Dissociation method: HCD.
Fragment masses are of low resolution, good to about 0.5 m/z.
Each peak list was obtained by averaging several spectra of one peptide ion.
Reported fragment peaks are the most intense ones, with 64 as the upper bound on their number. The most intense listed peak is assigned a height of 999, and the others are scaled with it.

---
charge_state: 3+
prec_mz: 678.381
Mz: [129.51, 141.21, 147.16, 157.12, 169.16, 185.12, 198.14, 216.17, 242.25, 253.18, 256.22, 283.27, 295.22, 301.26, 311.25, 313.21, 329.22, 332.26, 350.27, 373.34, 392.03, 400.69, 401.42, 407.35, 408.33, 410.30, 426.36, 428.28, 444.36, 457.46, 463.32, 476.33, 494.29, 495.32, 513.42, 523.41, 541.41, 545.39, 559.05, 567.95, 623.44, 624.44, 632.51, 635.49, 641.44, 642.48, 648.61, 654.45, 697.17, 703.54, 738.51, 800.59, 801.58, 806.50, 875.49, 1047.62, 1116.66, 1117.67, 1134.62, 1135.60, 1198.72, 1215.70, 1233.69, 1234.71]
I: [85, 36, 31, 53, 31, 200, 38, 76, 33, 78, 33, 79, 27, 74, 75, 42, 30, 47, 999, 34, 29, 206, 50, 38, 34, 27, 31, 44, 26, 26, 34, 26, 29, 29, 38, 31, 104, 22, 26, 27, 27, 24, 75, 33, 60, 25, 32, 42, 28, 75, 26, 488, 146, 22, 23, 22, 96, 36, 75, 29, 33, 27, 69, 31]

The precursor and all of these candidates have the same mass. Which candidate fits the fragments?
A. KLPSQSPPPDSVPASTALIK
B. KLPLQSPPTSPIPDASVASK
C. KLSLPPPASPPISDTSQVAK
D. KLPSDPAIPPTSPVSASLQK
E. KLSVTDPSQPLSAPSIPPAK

Candidate A. Counting the matched b and y ions gives 20 for A, 4 for B, 5 for C, 6 for D and 4 for E.

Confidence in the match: almost certain
Ion assignments: 147.16 is y1, 311.25 is a3, 350.27 is b10³⁺, 373.34 is y3, 400.69 is y8²⁺, 444.36 is y4, 545.39 is y5, 567.95 is b11²⁺, 623.44 is b6-H2O, 632.51 is y6, 641.44 is b6, 642.48 is b6 isotope, 648.61 is y13²⁺, 697.17 is y14²⁺, 703.54 is y7, 738.51 is b7, 800.59 is y8, 801.58 is y8 isotope, 1047.62 is b10, 1116.66 is b11-H2O, 1134.62 is b11, 1135.60 is b11 isotope, 1198.72 is y12, 1215.70 is b12-H2O, 1233.69 is b12, 1234.71 is b12 isotope